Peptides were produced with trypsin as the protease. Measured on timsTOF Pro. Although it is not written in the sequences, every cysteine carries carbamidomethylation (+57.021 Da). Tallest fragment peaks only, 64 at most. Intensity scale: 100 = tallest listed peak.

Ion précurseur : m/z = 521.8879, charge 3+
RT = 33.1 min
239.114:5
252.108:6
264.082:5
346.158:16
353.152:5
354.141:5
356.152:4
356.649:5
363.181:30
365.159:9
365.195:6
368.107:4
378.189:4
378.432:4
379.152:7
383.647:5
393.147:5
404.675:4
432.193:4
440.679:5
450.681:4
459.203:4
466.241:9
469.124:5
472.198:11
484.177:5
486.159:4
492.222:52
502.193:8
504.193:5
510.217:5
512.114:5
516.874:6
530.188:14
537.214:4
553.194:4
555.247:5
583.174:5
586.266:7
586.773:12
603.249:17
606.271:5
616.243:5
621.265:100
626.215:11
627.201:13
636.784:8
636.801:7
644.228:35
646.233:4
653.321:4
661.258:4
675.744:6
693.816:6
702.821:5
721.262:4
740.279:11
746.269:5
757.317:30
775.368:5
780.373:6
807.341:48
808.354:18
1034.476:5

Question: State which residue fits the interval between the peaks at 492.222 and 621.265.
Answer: Subtraction gives 129.043, which matches the residue mass of glutamate (E) (129.043).

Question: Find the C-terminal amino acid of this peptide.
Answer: The residue is arginine (R).

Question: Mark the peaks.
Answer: 239.114 (int TH), 252.108 (int HN), 264.082 (a_2), 346.158 (y_3-NH3), 363.181 (y_3), 365.195 (int HNL), 466.241 (int THNL), 472.198 (b_7++), 492.222 (y_4), 502.193 (a_4), 530.188 (b_4), 586.266 (y_9++), 603.249 (y_5-H2O), 621.265 (y_5), 626.215 (b_5-H2O), 627.201 (b_5-NH3), 636.801 (y_10++), 644.228 (b_5), 740.279 (b_6-NH3), 757.317 (b_6), 807.341 (y_6), 1034.476 (y_8)

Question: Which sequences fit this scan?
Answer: CMTHNLWEEMGR
Certainty: 0.99

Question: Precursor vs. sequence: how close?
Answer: Expected m/z 521.8882; deviation -0.6 ppm.

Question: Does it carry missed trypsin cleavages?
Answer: None were missed.